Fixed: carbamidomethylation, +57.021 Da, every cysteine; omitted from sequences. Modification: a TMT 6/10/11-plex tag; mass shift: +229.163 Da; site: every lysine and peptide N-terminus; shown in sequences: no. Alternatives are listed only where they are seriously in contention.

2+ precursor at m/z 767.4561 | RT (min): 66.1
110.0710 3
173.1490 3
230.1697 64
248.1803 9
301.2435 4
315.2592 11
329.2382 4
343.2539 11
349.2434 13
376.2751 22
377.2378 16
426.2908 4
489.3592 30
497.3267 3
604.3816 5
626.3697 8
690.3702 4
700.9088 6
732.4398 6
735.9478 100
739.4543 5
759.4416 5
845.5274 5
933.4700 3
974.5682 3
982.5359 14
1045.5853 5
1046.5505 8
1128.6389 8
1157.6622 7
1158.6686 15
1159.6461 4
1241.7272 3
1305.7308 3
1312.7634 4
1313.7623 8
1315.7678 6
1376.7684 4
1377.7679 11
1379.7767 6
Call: FPETNNILK, 0.50
Observed mass: 1532.898 Da
Peak labels:
m/z 376.2751: y1
m/z 489.3592: y2
m/z 1157.6622: y8
m/z 377.2378: b1
m/z 349.2434: a1
m/z 230.1697: whole tag

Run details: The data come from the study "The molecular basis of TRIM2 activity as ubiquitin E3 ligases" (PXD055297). Organisms in this study: Homo sapiens and Mus musculus. Conditions of this sample: method: TMT isobaric labelling, high pH reversed-phase fractionation, nanoLC-MS/MS DDA; fraction: fraction 3. Proteins were cut into peptides with trypsin. Ions fragmented via HCD.